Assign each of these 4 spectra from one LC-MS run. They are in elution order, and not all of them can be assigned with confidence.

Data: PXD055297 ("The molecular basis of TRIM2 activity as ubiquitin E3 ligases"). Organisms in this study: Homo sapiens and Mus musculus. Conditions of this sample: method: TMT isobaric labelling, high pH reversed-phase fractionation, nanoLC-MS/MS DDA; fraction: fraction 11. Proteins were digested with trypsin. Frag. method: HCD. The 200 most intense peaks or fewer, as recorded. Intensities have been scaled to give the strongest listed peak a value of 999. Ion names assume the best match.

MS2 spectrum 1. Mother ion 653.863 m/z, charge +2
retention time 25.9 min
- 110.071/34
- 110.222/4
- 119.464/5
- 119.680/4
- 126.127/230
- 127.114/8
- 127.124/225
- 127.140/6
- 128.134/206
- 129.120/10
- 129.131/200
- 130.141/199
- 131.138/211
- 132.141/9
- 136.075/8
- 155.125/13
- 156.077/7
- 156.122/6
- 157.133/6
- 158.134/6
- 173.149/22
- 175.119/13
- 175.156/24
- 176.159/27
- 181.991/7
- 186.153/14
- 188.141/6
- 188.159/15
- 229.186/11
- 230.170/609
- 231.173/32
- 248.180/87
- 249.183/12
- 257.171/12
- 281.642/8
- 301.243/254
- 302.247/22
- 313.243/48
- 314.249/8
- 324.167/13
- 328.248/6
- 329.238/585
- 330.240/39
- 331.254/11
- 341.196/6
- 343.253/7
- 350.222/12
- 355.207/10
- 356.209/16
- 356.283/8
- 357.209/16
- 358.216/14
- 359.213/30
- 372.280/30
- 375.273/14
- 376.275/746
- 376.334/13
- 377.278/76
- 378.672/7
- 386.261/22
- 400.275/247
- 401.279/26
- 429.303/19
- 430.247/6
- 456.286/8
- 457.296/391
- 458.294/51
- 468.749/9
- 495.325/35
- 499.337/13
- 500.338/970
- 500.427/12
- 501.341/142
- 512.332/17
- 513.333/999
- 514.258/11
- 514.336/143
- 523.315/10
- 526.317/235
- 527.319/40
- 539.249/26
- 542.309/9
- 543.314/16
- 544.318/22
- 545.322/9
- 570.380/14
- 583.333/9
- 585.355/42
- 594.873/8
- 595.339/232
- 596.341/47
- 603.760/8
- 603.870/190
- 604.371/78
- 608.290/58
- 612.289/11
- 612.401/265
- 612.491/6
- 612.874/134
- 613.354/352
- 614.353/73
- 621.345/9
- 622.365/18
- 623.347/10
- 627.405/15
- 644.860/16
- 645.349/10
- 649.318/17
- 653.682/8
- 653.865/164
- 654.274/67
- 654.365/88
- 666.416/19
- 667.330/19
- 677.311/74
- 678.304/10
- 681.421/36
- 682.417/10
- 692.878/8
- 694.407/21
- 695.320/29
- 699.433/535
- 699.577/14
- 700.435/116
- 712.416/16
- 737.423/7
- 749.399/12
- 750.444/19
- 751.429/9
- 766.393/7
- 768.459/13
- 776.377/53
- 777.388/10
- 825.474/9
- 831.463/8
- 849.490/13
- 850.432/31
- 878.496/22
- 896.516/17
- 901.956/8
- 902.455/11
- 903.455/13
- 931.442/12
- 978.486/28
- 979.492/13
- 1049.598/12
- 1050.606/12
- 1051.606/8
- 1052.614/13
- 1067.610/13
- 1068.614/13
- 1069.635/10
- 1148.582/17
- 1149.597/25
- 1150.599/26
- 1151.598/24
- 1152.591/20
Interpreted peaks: 110.071 -> immonium H; 126.127 -> reporter; 127.124 -> reporter; 127.140 -> reporter; 128.134 -> reporter; 129.131 -> reporter; 130.141 -> reporter; 131.138 -> reporter; 132.141 -> reporter M+1; 230.170 -> intact tag; 231.173 -> intact tag M+1; 301.243 -> a1; 302.247 -> a1 M+1; 324.167 -> int(SVH); 329.238 -> b1; 330.240 -> b1 M+1; 350.222 -> y4²⁺; 372.280 -> a2; 376.275 -> y1; 377.278 -> y1 M+1; 400.275 -> b2; 401.279 -> b2 M+1; 429.303 -> a3; 457.296 -> b3; 495.325 -> y2-H2O; 513.333 -> y2; 514.336 -> y2 M+1; 608.290 -> b4; 612.401 -> y3; 644.860 -> prec-H2O²⁺; 645.349 -> prec-NH3²⁺; 653.865 -> prec²⁺; 654.365 -> prec²⁺ M+1; 667.330 -> a5; 677.311 -> b5-H2O; 681.421 -> y4-H2O; 695.320 -> b5; 699.433 -> y4; 700.435 -> y4 M+1; 776.377 -> b6-H2O; 850.432 -> y5; 903.455 -> a7; 931.442 -> b7; 978.486 -> y7; 979.492 -> y7 M+1
Likeliest peptide: [TMT6plex]-VAGC[Trioxidation]SVHK[TMT6plex]
Match confidence: 0.90
Modifications: a TMT 6/10/11-plex tag on the N-terminus, trioxidation on C4 and a TMT 6/10/11-plex tag on K8; Cleavages seen: 7 of 7; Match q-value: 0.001; Observed mass: 1305.711 Da; Stretches of unproven order: none

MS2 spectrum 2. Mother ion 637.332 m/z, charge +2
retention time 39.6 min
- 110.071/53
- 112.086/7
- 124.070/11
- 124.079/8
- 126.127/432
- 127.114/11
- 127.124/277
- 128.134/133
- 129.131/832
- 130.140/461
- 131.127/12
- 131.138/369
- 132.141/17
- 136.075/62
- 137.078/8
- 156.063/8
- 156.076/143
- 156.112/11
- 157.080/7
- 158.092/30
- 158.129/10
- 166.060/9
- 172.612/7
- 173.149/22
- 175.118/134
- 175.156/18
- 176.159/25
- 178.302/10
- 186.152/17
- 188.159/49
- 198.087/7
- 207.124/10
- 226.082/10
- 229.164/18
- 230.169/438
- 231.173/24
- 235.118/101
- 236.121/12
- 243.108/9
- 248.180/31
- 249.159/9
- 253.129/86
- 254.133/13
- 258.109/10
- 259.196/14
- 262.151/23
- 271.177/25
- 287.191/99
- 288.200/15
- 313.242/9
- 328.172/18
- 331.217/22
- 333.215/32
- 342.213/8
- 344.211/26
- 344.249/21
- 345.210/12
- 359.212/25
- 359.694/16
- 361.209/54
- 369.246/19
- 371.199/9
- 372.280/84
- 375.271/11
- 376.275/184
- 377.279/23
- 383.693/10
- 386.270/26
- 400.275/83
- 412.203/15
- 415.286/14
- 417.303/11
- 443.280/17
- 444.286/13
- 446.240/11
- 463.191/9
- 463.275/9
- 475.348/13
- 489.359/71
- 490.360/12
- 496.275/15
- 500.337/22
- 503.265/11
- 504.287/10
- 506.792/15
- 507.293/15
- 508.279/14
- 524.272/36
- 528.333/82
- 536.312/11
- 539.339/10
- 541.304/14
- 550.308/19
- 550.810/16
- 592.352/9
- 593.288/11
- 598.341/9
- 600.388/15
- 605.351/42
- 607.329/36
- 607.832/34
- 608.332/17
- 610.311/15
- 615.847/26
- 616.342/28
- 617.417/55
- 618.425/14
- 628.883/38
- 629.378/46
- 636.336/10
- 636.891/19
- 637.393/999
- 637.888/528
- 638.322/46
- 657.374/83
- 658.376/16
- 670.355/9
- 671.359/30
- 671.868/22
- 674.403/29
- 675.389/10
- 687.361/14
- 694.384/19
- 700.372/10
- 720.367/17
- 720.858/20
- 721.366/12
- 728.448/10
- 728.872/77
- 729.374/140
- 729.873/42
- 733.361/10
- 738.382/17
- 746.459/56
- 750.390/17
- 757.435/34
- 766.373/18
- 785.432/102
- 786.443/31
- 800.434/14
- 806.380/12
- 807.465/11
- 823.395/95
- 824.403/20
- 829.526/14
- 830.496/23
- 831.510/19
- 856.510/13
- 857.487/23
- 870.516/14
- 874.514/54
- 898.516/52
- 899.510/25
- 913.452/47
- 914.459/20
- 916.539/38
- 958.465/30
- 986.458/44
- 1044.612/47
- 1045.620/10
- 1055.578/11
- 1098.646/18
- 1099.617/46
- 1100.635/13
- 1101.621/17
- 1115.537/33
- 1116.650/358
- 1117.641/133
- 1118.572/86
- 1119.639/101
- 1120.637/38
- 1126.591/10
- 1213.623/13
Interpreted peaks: 112.086 -> immonium R-NH3; 126.127 -> reporter; 127.124 -> reporter; 128.134 -> reporter; 129.131 -> reporter; 130.140 -> reporter; 131.138 -> reporter; 132.141 -> reporter M+1; 136.075 -> immonium Y; 137.078 -> immonium Y M+1; 158.092 -> y1-NH3; 175.118 -> y1; 230.169 -> intact tag; 231.173 -> intact tag M+1; 271.177 -> y2-NH3; 288.200 -> y2; 333.215 -> a1; 361.209 -> b1; 496.275 -> a2; 524.272 -> b2; 733.361 -> y6-NH3; 738.382 -> a4; 750.390 -> y6; 766.373 -> b4; 823.395 -> b5; 824.403 -> b5 M+1; 913.452 -> y7; 914.459 -> y7 M+1; 958.465 -> a6; 986.458 -> b6
Likeliest peptide: [TMT6plex]-MYNQGYIR
Match confidence: 0.70
Observed mass: 1272.649 Da

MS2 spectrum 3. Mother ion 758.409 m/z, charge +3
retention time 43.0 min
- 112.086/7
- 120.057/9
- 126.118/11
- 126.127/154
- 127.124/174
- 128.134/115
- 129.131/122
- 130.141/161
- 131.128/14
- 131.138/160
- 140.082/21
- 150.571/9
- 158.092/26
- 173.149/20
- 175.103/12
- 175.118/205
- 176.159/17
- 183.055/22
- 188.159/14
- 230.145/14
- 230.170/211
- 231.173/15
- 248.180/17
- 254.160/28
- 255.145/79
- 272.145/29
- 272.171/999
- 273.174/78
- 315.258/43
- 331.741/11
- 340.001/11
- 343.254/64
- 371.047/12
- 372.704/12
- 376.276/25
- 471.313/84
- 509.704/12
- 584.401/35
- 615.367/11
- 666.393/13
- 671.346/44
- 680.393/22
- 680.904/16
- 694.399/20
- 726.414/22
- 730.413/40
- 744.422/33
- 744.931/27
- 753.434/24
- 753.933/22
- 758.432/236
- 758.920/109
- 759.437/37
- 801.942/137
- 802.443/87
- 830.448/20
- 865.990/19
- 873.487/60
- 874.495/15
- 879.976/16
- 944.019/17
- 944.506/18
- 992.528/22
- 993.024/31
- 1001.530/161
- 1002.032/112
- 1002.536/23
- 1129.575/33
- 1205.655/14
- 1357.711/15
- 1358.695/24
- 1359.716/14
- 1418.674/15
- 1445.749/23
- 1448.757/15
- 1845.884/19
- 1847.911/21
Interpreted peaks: 112.086 -> immonium R-NH3; 126.118 -> reporter; 126.127 -> reporter; 127.124 -> reporter; 128.134 -> reporter; 129.131 -> reporter; 130.141 -> reporter; 131.138 -> reporter; 158.092 -> y1-NH3; 175.118 -> y1; 230.170 -> intact tag; 231.173 -> intact tag M+1; 254.160 -> y2-H2O; 255.145 -> y2-NH3; 272.171 -> y2; 273.174 -> y2 M+1; 315.258 -> a1; 343.254 -> b1; 471.313 -> b2; 584.401 -> b3; 615.367 -> int(K[TMT6plex]EQ); 671.346 -> y6; 680.393 -> b8²⁺; 744.422 -> b9²⁺; 801.942 -> b10²⁺; 802.443 -> b10²⁺ M+1; 830.448 -> b11²⁺; 873.487 -> b6; 874.495 -> b6 M+1; 879.976 -> b12²⁺; 944.019 -> b13²⁺; 992.528 -> b14-H2O²⁺; 993.024 -> b14-NH3²⁺; 1001.530 -> b14²⁺; 1002.032 -> b14²⁺ M+1; 1002.536 -> b14²⁺ M+2
Likeliest peptide: [TMT6plex]-LQLSSDK[TMT6plex]EQN[Deamidated]GVQDPR
Match confidence: 0.99
Modifications: a TMT 6/10/11-plex tag on the N-terminus, a TMT 6/10/11-plex tag on K7 and deamidation on N10; Cleavages seen: 12 of 15; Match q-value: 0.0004; Protein: Platelet-derived growth factor C (Pdgfc, Q8CI19); Position in protein: 30-45; Taxon: Mus musculus; Observed mass: 2272.205 Da; Stretches of unproven order: S4-D6, K7-E8

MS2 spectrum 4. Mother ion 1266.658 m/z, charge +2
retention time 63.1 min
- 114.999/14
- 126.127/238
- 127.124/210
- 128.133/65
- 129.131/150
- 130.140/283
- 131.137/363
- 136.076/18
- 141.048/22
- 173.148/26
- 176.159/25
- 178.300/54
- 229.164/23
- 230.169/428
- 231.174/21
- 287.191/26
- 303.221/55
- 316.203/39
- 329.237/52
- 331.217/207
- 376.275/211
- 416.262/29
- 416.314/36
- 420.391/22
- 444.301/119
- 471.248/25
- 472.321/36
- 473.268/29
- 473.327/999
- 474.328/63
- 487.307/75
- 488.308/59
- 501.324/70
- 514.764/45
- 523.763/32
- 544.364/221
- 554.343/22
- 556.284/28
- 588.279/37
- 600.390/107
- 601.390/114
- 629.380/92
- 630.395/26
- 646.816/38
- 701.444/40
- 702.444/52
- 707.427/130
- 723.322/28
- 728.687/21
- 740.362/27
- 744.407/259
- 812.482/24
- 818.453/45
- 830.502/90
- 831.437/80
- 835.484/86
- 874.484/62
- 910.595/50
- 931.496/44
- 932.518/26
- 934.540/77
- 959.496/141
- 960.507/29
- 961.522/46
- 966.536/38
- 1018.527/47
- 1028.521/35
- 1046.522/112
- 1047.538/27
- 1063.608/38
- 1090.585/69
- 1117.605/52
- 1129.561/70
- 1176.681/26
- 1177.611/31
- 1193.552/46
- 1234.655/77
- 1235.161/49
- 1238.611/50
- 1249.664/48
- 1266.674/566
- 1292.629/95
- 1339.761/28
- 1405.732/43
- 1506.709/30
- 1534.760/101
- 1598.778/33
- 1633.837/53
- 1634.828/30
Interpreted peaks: 126.127 -> reporter; 127.124 -> reporter; 128.133 -> reporter; 129.131 -> reporter; 130.140 -> reporter; 131.137 -> reporter; 136.076 -> immonium Y; 230.169 -> intact tag; 231.174 -> intact tag M+1; 303.221 -> a1; 331.217 -> b1; 376.275 -> y1; 444.301 -> b2; 473.327 -> y2; 474.328 -> y2 M+1; 501.324 -> b3; 544.364 -> y3; 629.380 -> b4; 707.427 -> y4; 744.407 -> b5; 818.453 -> y5-NH3; 831.437 -> b6; 835.484 -> y5; 931.496 -> a7; 959.496 -> b7; 960.507 -> b7 M+1; 1018.527 -> a8; 1028.521 -> b8-H2O; 1046.522 -> b8; 1129.561 -> b9-CH4SO; 1176.681 -> y8; 1234.655 -> prec-CH4SO²⁺; 1235.161 -> prec-CH4SO²⁺ M+1; 1292.629 -> b10-CH4SO; 1534.760 -> b12-CH4SO
Likeliest peptide: [TMT6plex]-TIGQDSQSM[Oxidation]YLEVQYAPK[TMT6plex]
Match confidence: 0.99
Modifications: a TMT 6/10/11-plex tag on the N-terminus, oxidation on M9 and a TMT 6/10/11-plex tag on K18; Cleavages seen: 14 of 17; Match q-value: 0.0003; Observed mass: 2531.301 Da; Stretches of unproven order: M9-Y10, L11-V13